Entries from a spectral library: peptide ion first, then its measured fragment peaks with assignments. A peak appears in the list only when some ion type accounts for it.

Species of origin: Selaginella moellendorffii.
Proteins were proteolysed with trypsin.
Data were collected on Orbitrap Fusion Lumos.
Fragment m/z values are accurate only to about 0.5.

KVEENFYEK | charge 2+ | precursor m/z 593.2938
-----
584.24/63 [parent-H2O++]
586.39/12 [y4]
700.66/19 [y5]
747.60/11 [b6]
829.51/15 [y6]
830.57/9 [y6 M+1]
910.61/14 [b7]
940.71/12 [y7-H2O]
958.64/100 [y7]
959.62/54 [y7 M+1]
1039.73/30 [b8]
1040.68/16 [b8 M+1]
1057.69/79 [y8]
1058.77/35 [y8 M+1]
-----
Probability correct: 99%

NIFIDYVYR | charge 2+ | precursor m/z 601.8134
-----
200.24/8 [a2]
228.16/9 [b2]
338.27/3 [y2]
375.25/13 [b3]
376.32/2 [b3 M+1]
437.42/2 [y3]
488.45/9 [b4]
489.46/2 [b4 M+1]
715.53/19 [y5]
716.52/6 [y5 M+1]
828.66/26 [y6]
829.63/10 [y6 M+1]
865.67/3 [b7]
975.74/100 [y7]
976.69/47 [y7 M+1]
-----
Probability correct: 99%